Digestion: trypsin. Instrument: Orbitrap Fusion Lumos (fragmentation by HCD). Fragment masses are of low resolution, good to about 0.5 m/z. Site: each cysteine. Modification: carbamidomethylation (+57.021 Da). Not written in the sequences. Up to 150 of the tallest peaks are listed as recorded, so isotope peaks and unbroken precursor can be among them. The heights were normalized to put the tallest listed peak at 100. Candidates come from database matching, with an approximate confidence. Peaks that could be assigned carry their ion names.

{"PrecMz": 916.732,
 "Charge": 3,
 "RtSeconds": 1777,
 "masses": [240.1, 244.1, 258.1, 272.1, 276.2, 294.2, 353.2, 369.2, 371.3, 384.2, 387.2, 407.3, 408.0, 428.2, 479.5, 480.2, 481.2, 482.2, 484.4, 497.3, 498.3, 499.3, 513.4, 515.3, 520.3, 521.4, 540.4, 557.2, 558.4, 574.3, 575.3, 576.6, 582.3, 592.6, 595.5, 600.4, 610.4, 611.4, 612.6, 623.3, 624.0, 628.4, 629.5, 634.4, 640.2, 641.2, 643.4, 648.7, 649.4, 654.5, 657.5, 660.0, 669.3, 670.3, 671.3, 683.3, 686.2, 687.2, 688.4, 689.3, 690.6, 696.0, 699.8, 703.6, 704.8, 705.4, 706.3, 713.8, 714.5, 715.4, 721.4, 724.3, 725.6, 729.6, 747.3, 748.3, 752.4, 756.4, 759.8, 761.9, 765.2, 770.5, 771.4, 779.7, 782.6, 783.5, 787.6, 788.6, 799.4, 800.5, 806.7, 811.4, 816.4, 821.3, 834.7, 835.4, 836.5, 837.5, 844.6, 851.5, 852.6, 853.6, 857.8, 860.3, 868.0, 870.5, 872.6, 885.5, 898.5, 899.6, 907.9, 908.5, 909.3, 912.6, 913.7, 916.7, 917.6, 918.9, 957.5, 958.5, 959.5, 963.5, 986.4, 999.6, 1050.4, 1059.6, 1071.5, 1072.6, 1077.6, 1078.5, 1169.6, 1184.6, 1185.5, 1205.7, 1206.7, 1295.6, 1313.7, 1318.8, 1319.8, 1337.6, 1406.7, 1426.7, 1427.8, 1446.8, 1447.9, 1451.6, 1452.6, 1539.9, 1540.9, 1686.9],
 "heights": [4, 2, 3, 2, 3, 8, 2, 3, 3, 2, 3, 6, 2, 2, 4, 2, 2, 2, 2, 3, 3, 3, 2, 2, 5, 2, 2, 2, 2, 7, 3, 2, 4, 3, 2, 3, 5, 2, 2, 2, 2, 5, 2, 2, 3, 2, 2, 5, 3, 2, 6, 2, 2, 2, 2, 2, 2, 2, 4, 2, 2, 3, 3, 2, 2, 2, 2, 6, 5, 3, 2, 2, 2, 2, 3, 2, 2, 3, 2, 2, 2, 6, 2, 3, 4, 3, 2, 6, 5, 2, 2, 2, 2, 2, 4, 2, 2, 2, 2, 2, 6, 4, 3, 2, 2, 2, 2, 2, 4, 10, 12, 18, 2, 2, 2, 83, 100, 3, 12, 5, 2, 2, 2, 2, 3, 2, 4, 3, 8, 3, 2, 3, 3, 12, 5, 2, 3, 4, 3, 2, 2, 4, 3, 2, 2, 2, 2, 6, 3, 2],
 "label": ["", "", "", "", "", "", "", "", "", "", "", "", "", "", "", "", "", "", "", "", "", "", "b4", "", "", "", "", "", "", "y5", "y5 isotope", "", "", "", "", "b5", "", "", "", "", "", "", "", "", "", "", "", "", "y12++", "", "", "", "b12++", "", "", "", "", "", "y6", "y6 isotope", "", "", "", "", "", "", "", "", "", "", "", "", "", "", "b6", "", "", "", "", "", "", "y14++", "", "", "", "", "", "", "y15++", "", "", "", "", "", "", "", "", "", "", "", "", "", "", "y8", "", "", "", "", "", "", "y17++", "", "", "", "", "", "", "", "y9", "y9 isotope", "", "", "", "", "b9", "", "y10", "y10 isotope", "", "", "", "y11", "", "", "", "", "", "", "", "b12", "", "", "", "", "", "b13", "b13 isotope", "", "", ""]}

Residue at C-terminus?
It is lysine (K).

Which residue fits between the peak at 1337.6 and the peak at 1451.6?
Peak-to-peak difference 114.0; matches asparagine (N), residue mass 114.0.

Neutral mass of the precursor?
First m/z − 1.00728, then × 3: 2747.174 Da.

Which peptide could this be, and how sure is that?
  HNNFSM(ox)STDTGENLLNPGDNPSENK (prob. 99%)

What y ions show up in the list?
y5, y6, y8, y9, y10, y11, y12, y14, y15 and y17.